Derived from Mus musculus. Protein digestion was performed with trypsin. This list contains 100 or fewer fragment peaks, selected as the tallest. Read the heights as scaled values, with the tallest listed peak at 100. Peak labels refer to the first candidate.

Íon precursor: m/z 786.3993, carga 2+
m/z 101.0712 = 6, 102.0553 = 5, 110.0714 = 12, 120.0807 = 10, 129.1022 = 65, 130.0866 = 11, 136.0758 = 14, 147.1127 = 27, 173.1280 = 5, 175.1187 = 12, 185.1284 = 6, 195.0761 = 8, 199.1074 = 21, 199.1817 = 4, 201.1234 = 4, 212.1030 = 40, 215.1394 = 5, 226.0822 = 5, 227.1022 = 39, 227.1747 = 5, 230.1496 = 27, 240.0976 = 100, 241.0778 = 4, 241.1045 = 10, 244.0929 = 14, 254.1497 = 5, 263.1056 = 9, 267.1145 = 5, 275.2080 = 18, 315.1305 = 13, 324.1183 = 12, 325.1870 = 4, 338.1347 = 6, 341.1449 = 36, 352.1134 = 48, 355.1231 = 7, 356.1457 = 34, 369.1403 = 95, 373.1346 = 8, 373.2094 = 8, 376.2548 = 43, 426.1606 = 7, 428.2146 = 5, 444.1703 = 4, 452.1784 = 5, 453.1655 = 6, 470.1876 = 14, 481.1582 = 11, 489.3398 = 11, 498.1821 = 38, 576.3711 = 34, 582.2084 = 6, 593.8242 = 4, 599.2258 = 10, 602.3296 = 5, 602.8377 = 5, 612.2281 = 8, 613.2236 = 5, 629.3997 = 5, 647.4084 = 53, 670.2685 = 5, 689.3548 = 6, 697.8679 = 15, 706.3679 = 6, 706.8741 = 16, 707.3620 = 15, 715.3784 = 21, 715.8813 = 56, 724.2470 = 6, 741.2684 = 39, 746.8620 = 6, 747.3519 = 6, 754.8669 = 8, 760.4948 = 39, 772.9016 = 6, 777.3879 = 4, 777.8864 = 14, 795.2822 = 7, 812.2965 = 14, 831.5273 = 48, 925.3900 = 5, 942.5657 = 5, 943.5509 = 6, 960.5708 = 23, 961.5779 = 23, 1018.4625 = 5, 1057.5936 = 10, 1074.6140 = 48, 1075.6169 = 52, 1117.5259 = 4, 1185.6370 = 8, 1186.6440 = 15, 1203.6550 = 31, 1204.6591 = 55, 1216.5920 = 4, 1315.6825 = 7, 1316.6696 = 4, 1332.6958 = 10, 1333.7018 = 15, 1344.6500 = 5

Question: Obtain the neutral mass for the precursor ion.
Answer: The neutral mass is 1570.784 Da, from (m/z − 1.00728) × 2.

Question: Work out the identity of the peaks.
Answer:
m/z 147.1127: y1 +K
m/z 275.2080: y2 +K
m/z 376.2548: y3 +T
m/z 489.3398: y4 +I
m/z 576.3711: y5 +S
m/z 647.4084: y6 +A
m/z 760.4948: y7 +I
m/z 831.5273: y8 +A
m/z 960.5708: y9 +E
m/z 1074.6140: y10 +N
m/z 1203.6550: y11 +E
m/z 602.3296: y11(2+)
m/z 1332.6958: y12 +E
m/z 715.3784: y13(2+) +P
m/z 240.0976: b2 +[Formyl]-NP
m/z 369.1403: b3 +E
m/z 498.1821: b4 +E
m/z 612.2281: b5 +N
m/z 741.2684: b6 +E
m/z 925.3900: b8 +AI
m/z 129.1022: y1-H2O
m/z 130.0866: y1-NH3
m/z 629.3997: y6-H2O
m/z 942.5657: y9-H2O
m/z 943.5509: y9-NH3
m/z 1057.5936: y10-NH3
m/z 1185.6370: y11-H2O
m/z 593.8242: y11-NH3(2+)
m/z 1315.6825: y12-NH3
m/z 706.3679: y13-H2O(2+)
m/z 352.1134: b3-NH3
m/z 481.1582: b4-NH3
m/z 724.2470: b6-NH3
m/z 795.2822: b7-NH3
m/z 212.1030: a2
m/z 341.1449: a3
m/z 470.1876: a4
m/z 777.3879: parent-H2O(2+)
m/z 777.8864: parent-NH3(2+)
m/z 173.1280: int SI-CO
m/z 185.1284: int AI
m/z 199.1074: int PE-CO
m/z 201.1234: int SI
m/z 215.1394: int IT
m/z 226.0822: int EN-H2O
m/z 227.1022: int PE
m/z 230.1496: int TK
m/z 244.0929: int EN
m/z 315.1305: int NEA
m/z 338.1347: int PEE-H2O
m/z 355.1231: int EEN-H2O
m/z 356.1457: int PEE
m/z 373.1346: int EEN
m/z 373.2094: int ASIT
m/z 428.2146: int NEAI
m/z 444.1703: int ENEA
m/z 599.2258: int PEENE
m/z 670.2685: int PEENEA
m/z 102.0553: imm E
m/z 961.5779: y9 M+1
m/z 1075.6169: y10 M+1
m/z 1333.7018: y12 M+1

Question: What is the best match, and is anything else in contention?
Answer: [Formyl]-NPEENEAIASITKK, 0.85

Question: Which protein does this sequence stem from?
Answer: Pulmonary surfactant-associated protein A (Sftpa1, P35242), residues 167 to 180.

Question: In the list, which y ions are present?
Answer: y1, y2, y3, y4, y5, y6, y7, y8, y9, y10, y11, y12 and y13.

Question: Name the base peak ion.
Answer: Ion: b2. m/z: 240.0976. Corresponds to the first 2 residues (NP), charge 1+.